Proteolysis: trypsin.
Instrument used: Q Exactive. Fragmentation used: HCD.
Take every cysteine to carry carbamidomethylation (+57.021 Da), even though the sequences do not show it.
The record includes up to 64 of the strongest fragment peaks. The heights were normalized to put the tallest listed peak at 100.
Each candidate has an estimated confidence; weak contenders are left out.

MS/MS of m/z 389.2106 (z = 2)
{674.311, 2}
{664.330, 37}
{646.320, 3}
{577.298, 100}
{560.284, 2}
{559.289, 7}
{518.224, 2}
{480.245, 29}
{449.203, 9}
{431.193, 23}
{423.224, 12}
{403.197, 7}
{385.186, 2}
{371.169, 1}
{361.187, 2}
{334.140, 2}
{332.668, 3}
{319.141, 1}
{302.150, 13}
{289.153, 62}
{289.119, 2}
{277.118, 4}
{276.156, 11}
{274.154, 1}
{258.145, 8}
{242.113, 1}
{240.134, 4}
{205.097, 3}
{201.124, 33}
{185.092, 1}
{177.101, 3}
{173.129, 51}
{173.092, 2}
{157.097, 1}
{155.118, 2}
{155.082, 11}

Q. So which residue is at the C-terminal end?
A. Lysine (K)

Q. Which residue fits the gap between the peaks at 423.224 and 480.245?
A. The spacing of 57.021 matches glycine (G), whose residue mass is 57.021.

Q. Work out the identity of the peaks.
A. 276.156 is y2+, 423.224 is y3+, 480.245 is y4+, 577.298 is y5+, 289.153 is y5++, 664.330 is y6+, 332.668 is y6++, 201.124 is b2+, 258.145 is y2-H2O+, 559.289 is y5-H2O+, 646.320 is y6-H2O+, 173.129 is a2+, 155.082 is internal-PG, 157.097 is internal-SP-CO, 177.101 is internal-GF-CO, 185.092 is internal-SP, 205.097 is internal-GF, 242.113 is internal-SPG, 277.118 is internal-FE, 302.150 is internal-PGF, 334.140 is internal-GFE, 431.193 is internal-PGFE

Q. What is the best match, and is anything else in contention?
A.
1. ISPGFEK 0.99

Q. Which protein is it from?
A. Ferredoxin oxidoreductase beta subunit (forB2, O67230), residues 8 to 14.

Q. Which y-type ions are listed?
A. y2, y3, y4, y5 and y6.

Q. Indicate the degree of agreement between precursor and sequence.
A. Error in ppm: -0.3 (calculated m/z 389.2107).

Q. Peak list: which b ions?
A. b2.